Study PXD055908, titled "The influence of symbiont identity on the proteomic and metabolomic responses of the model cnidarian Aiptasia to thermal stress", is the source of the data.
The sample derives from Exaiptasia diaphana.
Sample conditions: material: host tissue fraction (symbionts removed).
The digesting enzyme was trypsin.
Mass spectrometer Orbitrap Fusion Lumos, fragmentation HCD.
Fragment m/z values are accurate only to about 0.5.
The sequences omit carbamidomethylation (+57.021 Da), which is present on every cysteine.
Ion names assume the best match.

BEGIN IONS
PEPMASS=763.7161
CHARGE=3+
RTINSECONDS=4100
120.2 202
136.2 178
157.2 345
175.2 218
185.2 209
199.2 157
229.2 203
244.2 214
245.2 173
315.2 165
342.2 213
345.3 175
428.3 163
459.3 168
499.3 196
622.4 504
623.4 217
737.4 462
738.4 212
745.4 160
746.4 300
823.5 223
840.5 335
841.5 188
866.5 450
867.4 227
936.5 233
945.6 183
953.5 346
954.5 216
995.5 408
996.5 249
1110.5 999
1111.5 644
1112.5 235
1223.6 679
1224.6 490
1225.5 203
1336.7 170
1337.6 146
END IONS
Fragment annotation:
- y1, 175.2
- y3, 345.3
- y4, 459.3
- y5, 622.4
- y6, 737.4
- y7, 866.5
- y8, 995.5
- y9, 1110.5
- y10, 1223.6
- y11, 1336.7
- b2, 185.2
- b4, 428.3
- b5, 499.3
- b8, 840.5
- b9, 953.5
- b8-NH3, 823.5
- b9-NH3, 936.5
- a2 or y1-H2O, 157.2
- immonium Y, 136.2
- y5 13C, 623.4
- y6 13C, 738.4
- b8 13C, 841.5
- y7 13C, 867.4
- b9 13C, 954.5
- y8 13C, 996.5
- y9 13C, 1111.5
- y10 13C, 1224.6
- y11 13C, 1337.6
Suggested sequence: AINEALNNLLIDEEDYNGLR
Confidence in the match: very high
Modifications: none
Calculated monoisotopic mass: 2288.1285 Da
Error: -0.9 ppm
Explained intensity: 79%
Bonds covered: 14 of 19
Organism: Exaiptasia diaphana